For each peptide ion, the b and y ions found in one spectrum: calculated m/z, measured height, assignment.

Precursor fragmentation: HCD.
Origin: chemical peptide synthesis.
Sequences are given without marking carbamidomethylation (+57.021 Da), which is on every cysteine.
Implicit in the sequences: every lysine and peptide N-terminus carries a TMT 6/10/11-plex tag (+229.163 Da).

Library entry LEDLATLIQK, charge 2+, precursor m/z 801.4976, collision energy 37
343.254   34 = b1
376.276   52 = y1
472.297   28 = b2
504.334   52 = y2
587.324   100 = b3
617.418   31 = y3
700.408   28 = b4
730.502   17 = y4
771.445   28 = b5
831.550   17 = y5
872.493   24 = b6
902.587   14 = y6
985.577   14 = b7
1015.671   14 = y7
1098.661   10 = b8
1130.698   3 = y8
1259.741   3 = y9

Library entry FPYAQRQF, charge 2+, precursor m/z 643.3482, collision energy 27
294.145   5 = y2
377.239   100 = b1
450.246   2 = y3
455.233   5 = y7²⁺
496.779   33 = b6²⁺
560.809   22 = b7²⁺
578.305   5 = y4
637.355   10 = b3
649.342   4 = y5
708.392   11 = b4
836.450   9 = b5
909.458   80 = y7

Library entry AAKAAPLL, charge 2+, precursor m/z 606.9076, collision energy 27
245.186   1 = y2
301.207   7 = b1
342.239   25 = y3
372.244   3 = b2
400.773   12 = b4²⁺
413.276   2 = y4
436.292   100 = b5²⁺
484.313   2 = y5
484.818   11 = b6²⁺
541.360   76 = b7²⁺
800.539   2 = b4
871.577   9 = b5
912.608   2 = y7

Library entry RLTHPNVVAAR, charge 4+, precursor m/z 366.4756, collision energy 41
175.119   100 = y1
193.639   19 = b1²⁺
246.156   18 = y2
246.492   2 = b4³⁺
250.181   3 = b2²⁺
300.705   13 = b3²⁺
316.857   4 = b6³⁺
317.193   84 = y3
369.235   73 = b4²⁺
386.271   13 = b1
416.262   52 = y4
417.761   9 = b5²⁺
474.782   24 = b6²⁺
499.355   4 = b2
515.330   20 = y5
600.403   27 = b3
629.373   24 = y6
726.426   1 = y7
737.462   11 = b4

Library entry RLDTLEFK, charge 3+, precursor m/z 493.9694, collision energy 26
193.639   1 = b1²⁺
262.176   2 = y2²⁺
307.695   100 = b3²⁺
358.219   10 = b4²⁺
376.276   12 = y1
414.761   9 = b5²⁺
479.282   42 = b6²⁺
523.344   27 = y2
552.816   3 = b7²⁺
652.387   16 = y3
765.471   6 = y4
828.514   1 = b5
866.518   38 = y5
957.557   2 = b6

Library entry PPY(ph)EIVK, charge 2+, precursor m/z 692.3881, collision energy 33
327.223   7 = b1
376.276   100 = y1
424.276   2 = b2
475.344   31 = y2
529.280   5 = y6²⁺
588.428   24 = y3
667.305   6 = b3
717.471   11 = y4
796.348   20 = b4
909.432   21 = b5
960.500   5 = y5
1008.500   37 = b6
1057.553   42 = y6

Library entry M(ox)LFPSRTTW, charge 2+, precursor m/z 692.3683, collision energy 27
205.097   8 = y1
306.145   2 = y2
377.206   4 = b1
489.276   4 = b6²⁺
490.290   3 = b2
539.799   1 = b7²⁺
590.323   100 = b8²⁺
637.358   7 = b3
747.378   8 = y6
821.443   1 = b5
894.447   6 = y7
1007.531   6 = y8

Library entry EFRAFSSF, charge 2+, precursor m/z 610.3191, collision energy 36
166.086   68 = y1
253.118   51 = y2
340.150   8 = y3
359.213   47 = b1
367.213   11 = b4²⁺
440.748   11 = b5²⁺
484.264   25 = b6²⁺
487.219   4 = y4
506.281   26 = b2
527.780   43 = b7²⁺
662.382   6 = b3
714.357   28 = y6
733.419   2 = b4
861.425   100 = y7
880.488   4 = b5
967.520   4 = b6

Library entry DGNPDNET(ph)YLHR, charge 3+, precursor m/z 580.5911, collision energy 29
175.119   19 = y1
294.666   6 = y4²⁺
312.178   21 = y2
345.197   4 = b1
402.219   4 = b2
425.262   19 = y3
449.695   2 = y6²⁺
506.716   5 = y7²⁺
516.262   100 = b3
588.325   16 = y4
612.756   5 = y9²⁺
728.341   26 = b5
769.339   3 = y5
842.384   10 = b6
898.382   4 = y6
971.427   3 = b7
1012.425   6 = y7

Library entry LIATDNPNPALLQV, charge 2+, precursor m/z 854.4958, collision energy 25
246.145   37 = y2
359.229   27 = y3
456.338   4 = b2
472.313   6 = y4
527.375   4 = b3
628.423   4 = b4
640.403   33 = y6
743.450   16 = b5
851.499   6 = y8
857.493   51 = b6
954.546   2 = b7
1068.589   100 = b8
1236.679   22 = b10
1349.763   37 = b11
1462.847   29 = b12

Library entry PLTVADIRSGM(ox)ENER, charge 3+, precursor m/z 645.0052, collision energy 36
175.119   20 = y1
418.204   6 = y3
440.307   11 = b2
541.355   15 = b3
547.247   6 = y4
548.340   3 = b8²⁺
554.264   53 = y9²⁺
591.856   2 = b9²⁺
640.423   9 = b4
711.460   8 = b5
815.427   2 = b13²⁺
826.487   100 = b6
838.336   3 = y7
879.948   2 = b14²⁺
939.571   2 = b7

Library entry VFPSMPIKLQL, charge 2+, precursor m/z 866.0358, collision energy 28
329.239   76 = b1
476.307   100 = b2
573.360   4 = b3
628.386   5 = y9²⁺
660.392   7 = b4
679.917   34 = b8²⁺
701.920   21 = y10²⁺
730.502   12 = y4
736.459   50 = b9²⁺
791.432   21 = b5
800.488   69 = b10²⁺
940.639   38 = y6
1158.712   4 = y8
1255.765   68 = y9
1402.833   38 = y10

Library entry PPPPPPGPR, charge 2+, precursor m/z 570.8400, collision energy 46
175.119   44 = y1
272.172   18 = y2
327.223   49 = b1
426.246   13 = y4
523.299   25 = y5
620.352   47 = y6
717.404   76 = y7
814.457   100 = y8